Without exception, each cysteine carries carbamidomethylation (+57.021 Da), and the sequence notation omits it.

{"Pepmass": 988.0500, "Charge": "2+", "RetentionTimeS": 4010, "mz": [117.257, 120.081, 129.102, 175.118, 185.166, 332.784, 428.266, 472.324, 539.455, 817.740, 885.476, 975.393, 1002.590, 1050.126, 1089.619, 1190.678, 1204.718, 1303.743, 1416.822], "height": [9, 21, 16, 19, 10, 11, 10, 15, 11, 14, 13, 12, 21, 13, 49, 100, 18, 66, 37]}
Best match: LSADATLLTSGTTATVALLR 90%
Chemical formula: C85H151N23O30
Mass error: -7.2 ppm
Matched intensity: 66%
Cleavages seen: 7 of 19
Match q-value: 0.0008
Protein match: Protein phosphatase Mn(2+)-dependent 1K (PPM1K, Q8N3J5)
Position in protein: 177-196
Organism: Homo sapiens
Neutral mass: 1974.085 Da
Interpreted peaks: y12+ at 1190.678, y13+ at 1303.743, y11+ at 1089.619, y14+ at 1416.822, y10+ at 1002.590, y1+ at 175.118, y4+ at 472.324

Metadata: The sample was prepared from Homo sapiens. Conditions of this sample: run type: fraction series; material: kidney cortex biopsy, pooled; fraction: gel slice 16. The peptides result from digestion with trypsin. MS instrument: Q Exactive HF.